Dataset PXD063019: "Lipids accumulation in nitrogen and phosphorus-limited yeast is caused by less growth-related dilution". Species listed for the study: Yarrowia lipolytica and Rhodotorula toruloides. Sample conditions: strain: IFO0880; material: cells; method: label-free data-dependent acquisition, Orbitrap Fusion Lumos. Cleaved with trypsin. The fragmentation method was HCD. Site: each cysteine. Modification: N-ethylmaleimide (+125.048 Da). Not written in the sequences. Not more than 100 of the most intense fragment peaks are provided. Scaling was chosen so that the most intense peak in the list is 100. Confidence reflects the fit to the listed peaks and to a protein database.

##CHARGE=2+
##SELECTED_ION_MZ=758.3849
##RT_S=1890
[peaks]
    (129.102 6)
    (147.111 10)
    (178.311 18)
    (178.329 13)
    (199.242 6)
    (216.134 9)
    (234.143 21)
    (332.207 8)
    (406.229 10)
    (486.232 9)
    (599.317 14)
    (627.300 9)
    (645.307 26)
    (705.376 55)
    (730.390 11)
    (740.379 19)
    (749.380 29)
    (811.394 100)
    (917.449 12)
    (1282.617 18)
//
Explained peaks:
m/z 147.111: y1+ +K
m/z 234.143: y2+ +S
m/z 406.229: y4+ +TA
m/z 705.376: y7+ +PTT
m/z 917.449: y9+ +PD
m/z 486.232: b4+
m/z 599.317: b5+ +L
m/z 811.394: b7+ +PD
m/z 1282.617: b12+
m/z 129.102: y1-H2O+
m/z 216.134: y2-H2O+
m/z 749.380: parent-H2O++
Peptide candidates:
1. RAEELPDPTTTASK [0.90]
Formula: C63H106N18O25 | Precursor mass error: -1.6 ppm | Matched intensity: 73% | Bond coverage: 6 of 13 | Order taken from the database: R1-E4, P6-D7, P8-T10, T11-A12